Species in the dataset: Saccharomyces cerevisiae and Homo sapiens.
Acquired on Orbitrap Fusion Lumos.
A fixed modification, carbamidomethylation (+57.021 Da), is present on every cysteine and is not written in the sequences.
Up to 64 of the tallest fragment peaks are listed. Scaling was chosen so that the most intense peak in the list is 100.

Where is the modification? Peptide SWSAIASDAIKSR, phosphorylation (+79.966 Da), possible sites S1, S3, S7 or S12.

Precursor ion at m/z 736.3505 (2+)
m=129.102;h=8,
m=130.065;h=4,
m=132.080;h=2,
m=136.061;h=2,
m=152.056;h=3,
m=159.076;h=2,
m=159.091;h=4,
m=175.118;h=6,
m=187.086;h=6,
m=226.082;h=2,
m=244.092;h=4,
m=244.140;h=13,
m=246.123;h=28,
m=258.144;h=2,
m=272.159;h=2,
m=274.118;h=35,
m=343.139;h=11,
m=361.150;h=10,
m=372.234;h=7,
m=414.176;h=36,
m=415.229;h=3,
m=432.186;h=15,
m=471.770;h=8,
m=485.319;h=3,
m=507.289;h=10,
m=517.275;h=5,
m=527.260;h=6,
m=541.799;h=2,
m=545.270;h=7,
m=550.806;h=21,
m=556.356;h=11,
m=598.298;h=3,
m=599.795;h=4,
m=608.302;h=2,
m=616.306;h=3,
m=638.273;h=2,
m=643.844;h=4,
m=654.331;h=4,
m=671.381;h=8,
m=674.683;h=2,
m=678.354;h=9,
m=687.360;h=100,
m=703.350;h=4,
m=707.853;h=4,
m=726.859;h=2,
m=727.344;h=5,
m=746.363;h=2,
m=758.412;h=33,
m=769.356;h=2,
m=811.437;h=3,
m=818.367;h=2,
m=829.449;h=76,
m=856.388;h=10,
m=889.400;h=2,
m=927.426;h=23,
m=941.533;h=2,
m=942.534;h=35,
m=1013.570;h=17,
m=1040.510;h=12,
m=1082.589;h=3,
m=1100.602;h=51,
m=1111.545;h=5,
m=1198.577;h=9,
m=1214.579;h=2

So it is S12: SWSAIASDAIKS[+79.9663]R. Judged by y5 at 654.331, y6 at 769.356 and b8 at 818.367, the fit is to S12 and not to S7. The evidence from b4 at 432.186, y8 at 927.426 and y9 at 1040.510 fits S12 and not S3. For b2 at 274.118, b4 at 432.186 and y8 at 927.426, S12 gives a match and placement on S1 gives none.

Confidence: very strong
Fragment annotation: 159.076 int. SA; 159.091 immonium W; 175.118 y1; 244.140 y2-98; 246.123 a2; 272.159 int. SAI; 274.118 b2; 343.139 b3-18; 361.150 b3; 372.234 y3-98; 414.176 b4-18; 415.229 y8-98(2+); 432.186 b4; 471.770 y9-98(2+); 485.319 y4-98; 507.289 y10-98(2+); 517.275 a5; 527.260 b5-18; 545.270 b5; 550.806 y11-98(2+); 556.356 y5-98; 598.298 b6-18; 599.795 y11(2+); 616.306 b6; 643.844 y12-98(2+); 654.331 y5; 671.381 y6-98; 687.360 precursor-98(2+); 727.344 precursor-18(2+); 758.412 y7-98; 769.356 y6; 818.367 b8; 829.449 y8-98; 856.388 y7; 889.400 b9; 927.426 y8; 942.534 y9-98; 1013.570 y10-98; 1040.510 y9; 1100.602 y11-98; 1111.545 y10; 1198.577 y11